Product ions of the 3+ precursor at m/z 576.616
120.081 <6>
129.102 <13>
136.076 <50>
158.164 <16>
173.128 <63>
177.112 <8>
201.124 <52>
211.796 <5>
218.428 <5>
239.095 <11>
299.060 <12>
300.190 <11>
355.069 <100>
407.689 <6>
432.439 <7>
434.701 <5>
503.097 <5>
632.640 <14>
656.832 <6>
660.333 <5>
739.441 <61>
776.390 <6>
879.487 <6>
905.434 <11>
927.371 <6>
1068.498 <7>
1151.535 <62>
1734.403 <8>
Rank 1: VTAM[+15.9949]QLYEC[+57.0215]QLIDK
Probability correct: 0.90
Modified residues: oxidation on M4 and carbamidomethylation on C9 | Monoisotopic mass: 1726.8270 Da | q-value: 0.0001 | Protein match: Desmoplakin (DSP, P15924) | Location: 1975-1988 | Organism: Homo sapiens
Matched peaks:
y1-18 129.102
Y immonium 136.076
a2 173.128
b2 201.124
b6 660.333
y6 776.390
y7 905.434
y8 1068.498

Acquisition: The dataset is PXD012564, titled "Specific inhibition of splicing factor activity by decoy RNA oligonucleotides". The sample was prepared from Homo sapiens. Sample conditions: strain: HEK293; material: nuclear extract; extract: biotinylated RNA oligonucleotide pull-down. The proteins were cleaved with trypsin. Acquisition was done on Q Exactive. Note that fragments of known charge are reported as if singly charged.